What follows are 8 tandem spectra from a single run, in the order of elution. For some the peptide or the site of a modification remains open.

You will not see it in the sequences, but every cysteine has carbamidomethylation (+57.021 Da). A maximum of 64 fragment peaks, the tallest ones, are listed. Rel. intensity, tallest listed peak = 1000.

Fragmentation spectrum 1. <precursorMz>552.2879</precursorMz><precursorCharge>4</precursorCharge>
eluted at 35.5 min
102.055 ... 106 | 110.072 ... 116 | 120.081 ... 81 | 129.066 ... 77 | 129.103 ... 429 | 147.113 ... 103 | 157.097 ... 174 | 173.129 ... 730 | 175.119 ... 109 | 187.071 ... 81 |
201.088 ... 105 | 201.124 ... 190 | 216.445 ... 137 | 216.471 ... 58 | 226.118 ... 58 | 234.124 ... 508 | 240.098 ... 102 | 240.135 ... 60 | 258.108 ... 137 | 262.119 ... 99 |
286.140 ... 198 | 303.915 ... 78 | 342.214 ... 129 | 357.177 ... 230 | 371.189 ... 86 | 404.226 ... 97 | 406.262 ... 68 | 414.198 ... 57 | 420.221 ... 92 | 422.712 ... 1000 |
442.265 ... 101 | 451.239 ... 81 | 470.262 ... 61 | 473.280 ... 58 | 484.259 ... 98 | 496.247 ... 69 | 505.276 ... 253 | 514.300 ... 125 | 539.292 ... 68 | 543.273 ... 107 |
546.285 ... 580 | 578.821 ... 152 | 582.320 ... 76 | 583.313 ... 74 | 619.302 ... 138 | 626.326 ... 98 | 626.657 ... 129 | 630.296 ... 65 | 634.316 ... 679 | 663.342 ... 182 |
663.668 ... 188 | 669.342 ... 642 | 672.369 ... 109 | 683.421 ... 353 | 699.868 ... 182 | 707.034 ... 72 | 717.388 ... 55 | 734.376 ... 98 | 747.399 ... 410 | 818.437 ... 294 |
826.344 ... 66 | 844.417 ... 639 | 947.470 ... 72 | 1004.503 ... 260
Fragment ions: 147.113 [y1], 539.292 [y5], 484.259 [y8++], 582.320 [y10++], 583.313 [y15+++], 626.326 [y16+++], 669.342 [y17+++], 707.034 [y18+++], 201.124 [b2], 129.103 [y1-H2O], 672.369 [y12-H2O++], 414.198 [b7-H2O++], 173.129 [a2], 102.055 [imm(E)], 110.072 [imm(H)], 626.657 [y16+++ iso1]
Assignment: SLEEERTPTPVHYKPHGTK 90%
PTMs: none
Explained intensity: 26%
Neutral mass: 2205.122 Da

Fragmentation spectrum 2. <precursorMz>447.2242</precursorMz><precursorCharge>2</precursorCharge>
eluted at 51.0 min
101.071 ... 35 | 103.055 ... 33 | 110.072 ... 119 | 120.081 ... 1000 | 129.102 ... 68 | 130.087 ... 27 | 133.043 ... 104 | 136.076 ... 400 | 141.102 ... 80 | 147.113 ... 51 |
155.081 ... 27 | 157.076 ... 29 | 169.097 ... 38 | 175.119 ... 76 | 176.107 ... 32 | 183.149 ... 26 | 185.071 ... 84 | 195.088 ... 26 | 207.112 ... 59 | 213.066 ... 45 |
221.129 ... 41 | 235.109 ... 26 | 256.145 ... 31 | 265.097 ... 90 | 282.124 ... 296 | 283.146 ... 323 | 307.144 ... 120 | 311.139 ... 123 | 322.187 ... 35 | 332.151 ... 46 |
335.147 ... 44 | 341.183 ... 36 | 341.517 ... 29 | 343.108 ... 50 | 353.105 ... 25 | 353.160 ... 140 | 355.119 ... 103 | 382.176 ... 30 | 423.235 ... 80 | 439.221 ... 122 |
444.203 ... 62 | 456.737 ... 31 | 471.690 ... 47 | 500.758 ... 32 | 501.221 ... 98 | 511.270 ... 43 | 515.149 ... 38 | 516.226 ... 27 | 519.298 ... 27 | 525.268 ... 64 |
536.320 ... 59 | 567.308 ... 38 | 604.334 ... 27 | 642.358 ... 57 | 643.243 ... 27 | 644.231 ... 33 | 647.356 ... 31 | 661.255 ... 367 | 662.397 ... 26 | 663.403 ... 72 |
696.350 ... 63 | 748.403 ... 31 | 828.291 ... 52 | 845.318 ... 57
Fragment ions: 147.113 [y1], 129.102 [y1-H2O], 130.087 [y1-NH3], 133.043 [imm(C(cam))]
Assignment: KCSEEIK 60%
Neutral mass: 892.434 Da

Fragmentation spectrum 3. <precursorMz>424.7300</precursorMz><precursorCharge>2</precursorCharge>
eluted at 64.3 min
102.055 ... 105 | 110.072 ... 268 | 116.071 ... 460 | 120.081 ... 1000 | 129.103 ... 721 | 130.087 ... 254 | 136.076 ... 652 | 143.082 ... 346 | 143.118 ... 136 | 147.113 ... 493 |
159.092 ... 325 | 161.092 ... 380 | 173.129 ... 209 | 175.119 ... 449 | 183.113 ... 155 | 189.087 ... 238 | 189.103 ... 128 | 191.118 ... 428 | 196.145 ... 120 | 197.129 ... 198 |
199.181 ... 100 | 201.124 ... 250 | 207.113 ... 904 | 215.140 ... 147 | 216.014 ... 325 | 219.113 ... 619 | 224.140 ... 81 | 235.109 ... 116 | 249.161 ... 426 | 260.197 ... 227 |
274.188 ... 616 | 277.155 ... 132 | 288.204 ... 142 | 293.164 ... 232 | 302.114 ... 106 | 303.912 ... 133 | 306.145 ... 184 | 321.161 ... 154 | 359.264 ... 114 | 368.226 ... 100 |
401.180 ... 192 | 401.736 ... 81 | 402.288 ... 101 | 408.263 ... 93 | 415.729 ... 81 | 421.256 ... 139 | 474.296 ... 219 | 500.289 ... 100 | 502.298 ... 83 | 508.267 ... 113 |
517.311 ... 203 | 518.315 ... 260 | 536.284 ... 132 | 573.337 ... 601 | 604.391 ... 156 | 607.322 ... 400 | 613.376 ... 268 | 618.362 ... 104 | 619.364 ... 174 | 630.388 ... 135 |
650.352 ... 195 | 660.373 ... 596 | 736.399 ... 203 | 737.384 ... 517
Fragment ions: 147.113 [y1], 260.197 [y2], 359.264 [y3], 474.296 [y4], 660.373 [y5], 189.087 [b2], 129.103 [y1-H2O], 130.087 [y1-NH3], 161.092 [a2], 415.729 [precursor-H2O++], 159.092 [imm(W)]
Assignment: STWDVIK 95%
PTMs: none
Explained intensity: 21%
Neutral mass: 847.445 Da

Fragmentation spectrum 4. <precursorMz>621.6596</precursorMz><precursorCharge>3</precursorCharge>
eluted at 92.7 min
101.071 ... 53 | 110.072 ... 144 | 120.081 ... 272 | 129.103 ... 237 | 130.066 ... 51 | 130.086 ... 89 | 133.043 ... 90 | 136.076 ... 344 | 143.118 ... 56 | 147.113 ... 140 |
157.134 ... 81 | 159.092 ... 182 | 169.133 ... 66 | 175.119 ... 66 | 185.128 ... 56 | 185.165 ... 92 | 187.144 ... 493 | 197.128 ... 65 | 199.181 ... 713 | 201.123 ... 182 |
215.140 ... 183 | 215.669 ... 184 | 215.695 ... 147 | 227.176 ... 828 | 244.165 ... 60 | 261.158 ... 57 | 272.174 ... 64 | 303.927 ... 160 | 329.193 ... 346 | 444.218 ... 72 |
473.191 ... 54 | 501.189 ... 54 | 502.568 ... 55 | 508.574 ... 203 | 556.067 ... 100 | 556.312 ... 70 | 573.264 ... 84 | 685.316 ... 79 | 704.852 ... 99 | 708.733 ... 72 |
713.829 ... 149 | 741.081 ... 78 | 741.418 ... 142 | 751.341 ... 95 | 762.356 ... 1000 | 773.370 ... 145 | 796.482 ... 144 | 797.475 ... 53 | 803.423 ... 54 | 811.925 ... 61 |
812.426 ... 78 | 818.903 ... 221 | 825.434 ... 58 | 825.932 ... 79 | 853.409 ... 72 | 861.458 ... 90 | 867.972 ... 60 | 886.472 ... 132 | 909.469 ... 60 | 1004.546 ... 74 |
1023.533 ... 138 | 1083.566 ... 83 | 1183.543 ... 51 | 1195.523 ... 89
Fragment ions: 175.119 [y1], 272.174 [y2], 329.193 [y3], 444.218 [y4], 573.264 [y5], 773.370 [y7], 886.472 [y8], 1023.533 [y9], 1183.543 [y10], 685.316 [y11++], 713.829 [y12++], 762.356 [y13++], 508.574 [y13+++], 818.903 [y14++], 227.176 [b2], 199.181 [a2], 187.144 [internal LT-CO], 197.128 [internal LT-H2O], 201.123 [internal TV], 215.140 [internal LT], 501.189 [internal PGWC], 110.072 [imm(H)], 133.043 [imm(C(cam))], 159.092 [imm(W)]
Assignment: LLLPGWCHLTVEDGPR 99%
PTMs: only the fixed ones
Explained intensity: 59%
Neutral mass: 1861.957 Da

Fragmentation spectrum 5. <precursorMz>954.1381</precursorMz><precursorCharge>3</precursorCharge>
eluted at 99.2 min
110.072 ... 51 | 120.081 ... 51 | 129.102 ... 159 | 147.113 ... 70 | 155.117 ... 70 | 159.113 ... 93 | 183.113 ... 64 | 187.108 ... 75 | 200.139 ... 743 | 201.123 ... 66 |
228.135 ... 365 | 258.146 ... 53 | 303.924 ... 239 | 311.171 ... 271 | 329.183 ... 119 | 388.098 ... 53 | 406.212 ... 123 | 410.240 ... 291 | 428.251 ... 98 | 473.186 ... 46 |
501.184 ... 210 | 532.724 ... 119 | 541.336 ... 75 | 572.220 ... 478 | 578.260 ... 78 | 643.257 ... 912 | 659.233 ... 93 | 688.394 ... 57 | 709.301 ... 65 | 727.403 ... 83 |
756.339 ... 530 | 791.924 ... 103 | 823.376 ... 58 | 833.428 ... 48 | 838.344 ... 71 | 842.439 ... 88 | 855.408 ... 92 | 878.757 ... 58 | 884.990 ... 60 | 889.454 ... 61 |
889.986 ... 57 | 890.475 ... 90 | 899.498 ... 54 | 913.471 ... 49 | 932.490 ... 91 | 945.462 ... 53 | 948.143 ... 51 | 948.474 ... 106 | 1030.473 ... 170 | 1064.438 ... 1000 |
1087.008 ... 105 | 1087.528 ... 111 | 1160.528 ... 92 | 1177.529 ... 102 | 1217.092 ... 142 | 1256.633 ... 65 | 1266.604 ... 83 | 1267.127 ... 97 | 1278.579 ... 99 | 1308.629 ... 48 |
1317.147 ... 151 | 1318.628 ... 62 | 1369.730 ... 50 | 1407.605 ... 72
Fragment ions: 147.113 [y1], 406.212 [y3], 578.260 [y5], 709.301 [y6], 838.344 [y7], 1064.438 [y9], 532.724 [y9++], 1177.529 [y10], 1278.579 [y11], 1407.605 [y12], 1030.473 [y17++], 1087.008 [y18++], 1217.092 [y20++], 1317.147 [y22++], 228.135 [b2], 329.183 [b3], 428.251 [b4], 541.336 [b5], 727.403 [b12++], 791.924 [b13++], 842.439 [b14++], 129.102 [y1-H2O], 258.146 [y2-NH3], 1308.629 [y22-NH3++], 311.171 [b3-H2O], 410.240 [b4-H2O], 889.986 [b15-H2O++], 890.475 [b15-NH3++], 200.139 [a2], 948.143 [precursor-H2O+++], 948.474 [precursor-NH3+++], 183.113 [internal TV-H2O], 201.123 [internal TV], 659.233 [internal PEEMGD], 110.072 [imm(H)], 120.081 [imm(F)]
Assignment: NITVLFLHCNKLETLPEEMGDMQK 99%
PTMs: only the fixed ones
Explained intensity: 58%
Neutral mass: 2859.392 Da

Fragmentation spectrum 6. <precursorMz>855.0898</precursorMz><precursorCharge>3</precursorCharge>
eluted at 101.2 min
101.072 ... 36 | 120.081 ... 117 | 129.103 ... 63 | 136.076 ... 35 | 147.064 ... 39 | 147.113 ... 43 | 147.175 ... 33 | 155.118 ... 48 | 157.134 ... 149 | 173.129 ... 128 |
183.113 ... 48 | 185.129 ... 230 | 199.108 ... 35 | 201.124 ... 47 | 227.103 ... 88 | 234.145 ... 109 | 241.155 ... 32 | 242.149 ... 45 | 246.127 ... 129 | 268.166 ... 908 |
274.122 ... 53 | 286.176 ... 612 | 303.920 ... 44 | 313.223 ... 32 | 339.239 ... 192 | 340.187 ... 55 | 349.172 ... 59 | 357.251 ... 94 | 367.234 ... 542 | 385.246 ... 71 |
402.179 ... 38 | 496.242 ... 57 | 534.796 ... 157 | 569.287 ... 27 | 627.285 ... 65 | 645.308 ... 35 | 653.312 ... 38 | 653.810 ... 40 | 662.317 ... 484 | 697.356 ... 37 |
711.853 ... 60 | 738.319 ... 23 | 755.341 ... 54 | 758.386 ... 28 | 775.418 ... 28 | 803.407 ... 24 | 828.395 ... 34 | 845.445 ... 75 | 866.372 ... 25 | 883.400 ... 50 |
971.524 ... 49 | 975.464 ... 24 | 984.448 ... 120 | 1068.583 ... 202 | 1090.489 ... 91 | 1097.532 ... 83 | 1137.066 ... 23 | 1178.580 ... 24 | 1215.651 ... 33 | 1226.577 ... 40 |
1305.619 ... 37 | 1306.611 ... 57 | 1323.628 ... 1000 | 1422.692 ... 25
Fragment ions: 147.113 [y1], 971.524 [y9], 1068.583 [y10], 534.796 [y10++], 1215.651 [y11], 274.122 [b2], 402.179 [b3], 645.308 [b6], 758.386 [b7], 129.103 [y1-H2O], 1137.066 [y21-NH3++], 627.285 [b6-H2O], 246.127 [a2], 101.072 [imm(Q)], 120.081 [imm(F)]
Assignment: CLQSGVLFQDEAFPPVSHSLGFK 90%
PTMs: only the fixed ones
Explained intensity: 15%
Neutral mass: 2562.248 Da
Apparently also in the isolation window: ALTVPELTQQMFDSK (2+), giving 185.129 [b2], 234.145 [y2], 286.176 [b3], 349.172 [y3], 385.246 [b4], 496.242 [y4], 755.341 [y6], 883.400 [y7], 984.448 [y8], 1097.532 [y9], 1226.577 [y10], 1323.628 [y11], 1422.692 [y12]

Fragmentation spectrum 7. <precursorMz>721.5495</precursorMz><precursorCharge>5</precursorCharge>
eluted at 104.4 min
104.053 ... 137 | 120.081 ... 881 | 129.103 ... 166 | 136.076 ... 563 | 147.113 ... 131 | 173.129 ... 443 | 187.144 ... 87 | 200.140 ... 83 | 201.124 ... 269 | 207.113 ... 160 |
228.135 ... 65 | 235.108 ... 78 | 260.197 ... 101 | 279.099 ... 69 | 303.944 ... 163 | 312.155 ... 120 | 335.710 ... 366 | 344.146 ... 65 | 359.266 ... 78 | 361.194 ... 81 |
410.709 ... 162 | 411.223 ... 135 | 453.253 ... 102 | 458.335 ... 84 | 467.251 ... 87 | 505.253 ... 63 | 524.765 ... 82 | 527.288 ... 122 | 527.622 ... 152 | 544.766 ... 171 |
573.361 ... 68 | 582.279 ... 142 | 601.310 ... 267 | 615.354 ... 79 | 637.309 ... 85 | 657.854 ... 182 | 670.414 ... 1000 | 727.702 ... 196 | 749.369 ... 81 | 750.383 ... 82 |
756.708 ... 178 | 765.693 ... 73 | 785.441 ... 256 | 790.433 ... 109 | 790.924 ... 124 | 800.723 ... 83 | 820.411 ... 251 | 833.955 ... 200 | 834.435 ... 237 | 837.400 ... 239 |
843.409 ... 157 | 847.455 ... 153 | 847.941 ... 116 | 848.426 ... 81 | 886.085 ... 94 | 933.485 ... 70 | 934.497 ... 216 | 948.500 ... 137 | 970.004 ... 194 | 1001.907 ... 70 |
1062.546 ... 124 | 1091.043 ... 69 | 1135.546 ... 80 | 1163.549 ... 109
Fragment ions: 147.113 [y1], 260.197 [y2], 359.266 [y3], 458.335 [y4], 573.361 [y5], 670.414 [y6], 335.710 [y6++], 785.441 [y7], 948.500 [y8], 1062.546 [y9], 235.108 [b2], 505.253 [b4], 749.369 [b6], 820.411 [b7], 410.709 [b7++], 467.251 [b8++], 524.765 [b9++], 1163.549 [b10], 582.279 [b10++], 886.085 [b22+++], 129.103 [y1-H2O], 207.113 [a2], 173.129 [internal TV-CO], 201.124 [internal TV], 279.099 [internal DY], 312.155 [internal PDV], 344.146 [internal LDD], 411.223 [internal PDVV], 104.053 [imm(M)], 120.081 [imm(F)], 136.076 [imm(Y)]
Assignment: FSNRPFALDDLDDYEKHFTVMNYDPDVVLK 99%
PTMs: none
Explained intensity: 60%
Neutral mass: 3602.711 Da

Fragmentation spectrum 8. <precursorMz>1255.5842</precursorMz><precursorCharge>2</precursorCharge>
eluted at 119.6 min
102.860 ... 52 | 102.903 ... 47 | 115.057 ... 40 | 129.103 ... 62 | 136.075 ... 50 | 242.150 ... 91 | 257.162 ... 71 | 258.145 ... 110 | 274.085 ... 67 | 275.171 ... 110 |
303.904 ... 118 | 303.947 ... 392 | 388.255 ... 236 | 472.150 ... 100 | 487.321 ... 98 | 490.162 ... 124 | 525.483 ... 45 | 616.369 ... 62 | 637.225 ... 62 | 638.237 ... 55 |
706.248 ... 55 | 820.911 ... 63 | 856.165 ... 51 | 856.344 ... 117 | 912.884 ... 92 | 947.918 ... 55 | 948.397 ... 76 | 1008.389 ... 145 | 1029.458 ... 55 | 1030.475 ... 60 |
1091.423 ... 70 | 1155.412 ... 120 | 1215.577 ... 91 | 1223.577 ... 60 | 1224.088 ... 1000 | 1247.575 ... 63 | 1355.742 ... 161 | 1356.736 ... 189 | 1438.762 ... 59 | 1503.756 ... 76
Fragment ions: 275.171 [y2], 388.255 [y3], 487.321 [y4], 616.369 [y5], 1355.742 [y12], 274.085 [b2], 490.162 [b4], 637.225 [b5], 1008.389 [b8], 1155.412 [b9], 947.918 [b16++], 129.103 [y1-H2O], 257.162 [y2-H2O], 258.145 [y2-NH3], 472.150 [b4-H2O], 706.248 [b6-H2O], 1091.423 [b9-CH4SO], 1223.577 [precursor-CH4SO++], 1356.736 [y12 iso1]
Assignment: [Acetyl]-ACSEFSFHM[Oxidation]PSLEELAEVLQK 90%
PTMs: acetylation on the N-terminus and oxidation on M9
Explained intensity: 42%
Neutral mass: 2509.154 Da

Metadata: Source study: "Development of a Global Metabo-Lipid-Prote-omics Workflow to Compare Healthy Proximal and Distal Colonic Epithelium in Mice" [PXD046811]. Sample organism: Mus musculus. MTBE/MeOH/NH4Cl extraction; protein pellet lysed in urea, reduced, alkylated, trypsin digested, C18 desalted; nanoLC Q Exactive HF-X, DDA, positive mode. Experimental condition: genotype: wild type; health: healthy. The sample was digested using trypsin. The measurements used Q Exactive HF-X as the mass spectrometer and HCD for fragmentation.